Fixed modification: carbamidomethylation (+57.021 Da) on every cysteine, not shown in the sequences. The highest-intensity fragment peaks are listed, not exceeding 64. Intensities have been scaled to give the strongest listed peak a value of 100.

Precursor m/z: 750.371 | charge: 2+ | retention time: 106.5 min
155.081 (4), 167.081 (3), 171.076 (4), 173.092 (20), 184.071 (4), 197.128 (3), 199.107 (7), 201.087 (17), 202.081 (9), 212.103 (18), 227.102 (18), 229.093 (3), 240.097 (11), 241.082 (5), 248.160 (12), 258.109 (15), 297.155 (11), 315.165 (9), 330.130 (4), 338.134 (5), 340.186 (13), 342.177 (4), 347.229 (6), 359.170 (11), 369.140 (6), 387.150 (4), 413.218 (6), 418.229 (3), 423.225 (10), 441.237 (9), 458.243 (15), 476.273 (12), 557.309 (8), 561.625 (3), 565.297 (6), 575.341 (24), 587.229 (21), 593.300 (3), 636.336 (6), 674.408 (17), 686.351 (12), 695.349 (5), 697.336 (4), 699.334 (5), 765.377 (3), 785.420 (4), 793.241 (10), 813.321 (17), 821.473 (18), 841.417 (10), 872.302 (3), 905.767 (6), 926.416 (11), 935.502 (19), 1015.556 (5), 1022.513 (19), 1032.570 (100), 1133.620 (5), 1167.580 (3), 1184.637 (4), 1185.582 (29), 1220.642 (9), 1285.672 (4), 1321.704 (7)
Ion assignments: b2-18 (184.071) | b2 (202.081) | b3-18 (297.155) | b3 (315.165) | y4 (418.229) | y5 (565.297) | y11(2+) (593.300) | y6 (636.336) | y7 (765.377) | y10 (1022.513) | y11-18 (1167.580) | y11 (1185.582)
Putative peptide: NSIYSGLEAFGDVK 0.99
Elemental formula: C67H102N16O23; Monoisotopic mass: 1498.7304 Da; Bonds covered: 7 of 13; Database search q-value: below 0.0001; Species: Rattus norvegicus; Residues the ladder does not order: N1-S2, S5-L7, G11-K14
Apparently also in the isolation window: AEEQEPELTSTPNFVVEVTK [z=3] - b2 (201.087) | y2 (248.160) | b3 (330.130) | y3 (347.229) | y4 (476.273) | y5 (575.341) | b5 (587.229) | y6 (674.408) | b7 (813.321) | y7 (821.473) | y9 (1032.570) | y10 (1133.620) | y12 (1321.704)

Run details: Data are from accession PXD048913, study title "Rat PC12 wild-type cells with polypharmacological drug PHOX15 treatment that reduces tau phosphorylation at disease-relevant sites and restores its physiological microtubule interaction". The biological source of the sample is Rattus norvegicus. Proteins were proteolysed with trypsin. Analysis was carried out on Q Exactive.